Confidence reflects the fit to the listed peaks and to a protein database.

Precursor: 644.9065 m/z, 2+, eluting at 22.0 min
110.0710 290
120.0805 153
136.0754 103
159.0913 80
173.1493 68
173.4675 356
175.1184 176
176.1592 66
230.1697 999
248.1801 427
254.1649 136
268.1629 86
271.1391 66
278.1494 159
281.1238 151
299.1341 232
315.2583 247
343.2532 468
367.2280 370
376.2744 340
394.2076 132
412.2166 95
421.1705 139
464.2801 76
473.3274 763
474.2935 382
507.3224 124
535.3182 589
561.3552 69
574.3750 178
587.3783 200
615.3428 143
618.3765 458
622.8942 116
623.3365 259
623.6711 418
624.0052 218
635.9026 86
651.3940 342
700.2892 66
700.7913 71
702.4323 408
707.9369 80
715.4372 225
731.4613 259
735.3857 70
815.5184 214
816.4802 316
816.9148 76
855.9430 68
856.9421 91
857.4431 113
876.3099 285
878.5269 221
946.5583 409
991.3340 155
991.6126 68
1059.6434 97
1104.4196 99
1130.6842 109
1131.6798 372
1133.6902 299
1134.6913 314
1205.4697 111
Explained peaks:
376.2744,y1 +K[TMT6plex]
473.3274,y2 +P
574.3750,y3 +T
702.4323,y5 +GA
815.5184,y6 +L
946.5583,y7 +M
343.2532,b1 +[TMT6plex]-I
474.2935,b2 +M
587.3783,b3 +L
715.4372,b5 +GA
816.4802,b6 +T
315.2583,a1
635.9026,prec-H2O(2+)
230.1697,cleaved tag
Sequences that fit:
1. [TMT6plex]-IMLGATPK[TMT6plex] [confident]
Molecular formula: C53[13C]8H107N11[15N]2O14S
Explained intensity: 36%
Bond coverage: 6 of 7
Order not shown by the fragments: G4-A5

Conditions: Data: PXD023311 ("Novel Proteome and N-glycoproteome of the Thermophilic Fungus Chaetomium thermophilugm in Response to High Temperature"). This sample is of Thermochaetoides thermophila origin. Recorded for this sample: strain: CGMCC 3.17990; material: mycelium; medium: CCM medium; time: 3 days growth; temperature: 30, 50 and 55 °C mixed in one TMT set; fraction: 12. Enzyme used for proteolysis: trypsin. The measurements used Q Exactive Plus as the mass spectrometer and HCD for fragmentation.